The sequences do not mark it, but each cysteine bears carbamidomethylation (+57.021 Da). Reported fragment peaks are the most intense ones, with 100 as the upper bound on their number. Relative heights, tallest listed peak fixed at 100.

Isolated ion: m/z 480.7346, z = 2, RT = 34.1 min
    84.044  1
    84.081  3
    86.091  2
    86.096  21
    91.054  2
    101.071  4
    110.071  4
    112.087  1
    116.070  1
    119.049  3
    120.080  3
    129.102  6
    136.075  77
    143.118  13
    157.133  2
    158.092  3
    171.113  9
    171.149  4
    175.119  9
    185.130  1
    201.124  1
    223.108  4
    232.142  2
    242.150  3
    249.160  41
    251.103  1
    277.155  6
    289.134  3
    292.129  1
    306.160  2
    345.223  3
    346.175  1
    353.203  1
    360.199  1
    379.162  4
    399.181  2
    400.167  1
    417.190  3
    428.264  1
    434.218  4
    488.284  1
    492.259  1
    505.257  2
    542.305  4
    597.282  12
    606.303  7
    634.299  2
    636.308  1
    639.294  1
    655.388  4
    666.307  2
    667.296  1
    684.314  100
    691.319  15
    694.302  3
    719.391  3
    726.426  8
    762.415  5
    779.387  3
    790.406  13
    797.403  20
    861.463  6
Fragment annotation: 175.12: y1 +R, 306.16: y2 +M, 434.22: y3 +Q, 597.28: y4 +Y, 684.31: y5 +S, 797.40: y6 +L, 277.16: b2 +YL, 158.09: y1-NH3, 289.13: y2-NH3, 417.19: y3-NH3, 666.31: y5-H2O, 779.39: y6-H2O, 346.18: b3-H2O, 249.16: a2, 201.12: internal LS, 223.11: internal SY-CO, 251.10: internal SY, 292.13: internal YQ, 379.16: internal SYQ, 84.04: imm Q-NH3, 86.10: imm L/I, 101.07: imm Q, 112.09: imm R-NH3, 136.08: imm Y
First choice: YLSYQMR
Chance of being right: 0.99
Chemical formula: C43H65N11O12S; Matched intensity: 69%; Cleavages seen: 6 of 6; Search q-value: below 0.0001; From protein: Thioredoxin domain-containing protein (TGME49_204480, S8F2N8); Protein positions: 419-425; Organism: Toxoplasma gondii; Measured neutral mass: 959.455 Da; Residues the ladder does not order: none

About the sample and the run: This sample is of Toxoplasma gondii ME49 origin. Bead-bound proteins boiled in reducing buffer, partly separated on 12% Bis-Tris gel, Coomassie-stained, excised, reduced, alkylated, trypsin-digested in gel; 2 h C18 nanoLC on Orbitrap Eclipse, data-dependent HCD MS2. The digestion used trypsin. The instrument was Orbitrap Eclipse.